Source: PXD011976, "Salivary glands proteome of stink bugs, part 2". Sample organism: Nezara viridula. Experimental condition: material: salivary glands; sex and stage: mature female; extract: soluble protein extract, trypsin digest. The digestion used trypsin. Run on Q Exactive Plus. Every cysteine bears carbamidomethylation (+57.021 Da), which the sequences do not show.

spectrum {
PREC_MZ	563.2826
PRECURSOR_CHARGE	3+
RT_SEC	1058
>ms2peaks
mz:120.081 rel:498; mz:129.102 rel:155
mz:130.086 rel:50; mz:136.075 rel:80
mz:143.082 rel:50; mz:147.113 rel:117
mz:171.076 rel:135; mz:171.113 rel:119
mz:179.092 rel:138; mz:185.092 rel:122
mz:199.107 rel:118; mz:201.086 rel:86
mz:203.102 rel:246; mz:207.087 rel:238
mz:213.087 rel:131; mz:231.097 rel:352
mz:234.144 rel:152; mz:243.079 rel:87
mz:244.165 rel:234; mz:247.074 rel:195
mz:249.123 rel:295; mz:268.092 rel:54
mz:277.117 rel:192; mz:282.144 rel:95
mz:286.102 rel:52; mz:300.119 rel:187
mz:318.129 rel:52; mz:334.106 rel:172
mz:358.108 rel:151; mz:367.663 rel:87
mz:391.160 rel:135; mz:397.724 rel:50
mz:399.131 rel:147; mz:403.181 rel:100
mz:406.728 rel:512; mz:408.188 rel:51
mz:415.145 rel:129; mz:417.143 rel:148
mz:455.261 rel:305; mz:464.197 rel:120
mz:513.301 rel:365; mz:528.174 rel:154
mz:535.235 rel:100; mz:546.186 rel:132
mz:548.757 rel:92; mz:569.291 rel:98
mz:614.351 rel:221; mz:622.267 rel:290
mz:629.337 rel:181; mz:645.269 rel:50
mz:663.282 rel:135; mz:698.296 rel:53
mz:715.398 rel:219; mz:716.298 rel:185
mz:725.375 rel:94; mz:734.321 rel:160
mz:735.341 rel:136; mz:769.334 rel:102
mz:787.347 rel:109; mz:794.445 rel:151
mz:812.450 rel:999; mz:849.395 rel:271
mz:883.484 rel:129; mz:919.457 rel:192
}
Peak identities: 147.113 y1 +K; 244.165 y2 +P; 513.301 y5 +PAT; 614.351 y6 +T; 715.398 y7 +T; 812.450 y8 +P; 406.728 y8(2+); 883.484 y9 +A; 231.097 b2 +TE; 663.282 b6; 734.321 b7 +A; 129.102 y1-18; 130.086 y1-17; 794.445 y8-18; 397.724 y8-18(2+); 569.291 y12-17(2+); 213.087 b2-18; 645.269 b6-18; 787.347 b8-18; 203.102 a2; 143.082 AA internal; 171.113 PT-28 internal; 199.107 PT internal; 201.086 EA internal; 403.181 TTEA internal
ID: TETTTEAAAPTTPATPK
Confidence in the match: very strong, 99%
Also possible: n/a
Mods: none | Chemical formula: C71H118N18O29 | Calculated mass: 1686.8312 Da | Precursor error: -3.1 ppm | Share of listed intensity explained: 45% | Cleavages seen: 10 of 16 | Protein: H15 domain-containing protein (NEZAVI_LOCUS2973, A0A9P0E8K8) | Residues: 2-18 | Organism: Nezara viridula | Observed mass: 1686.826 Da | Order not shown by the fragments: T1-E2, T3-E6, P13-T15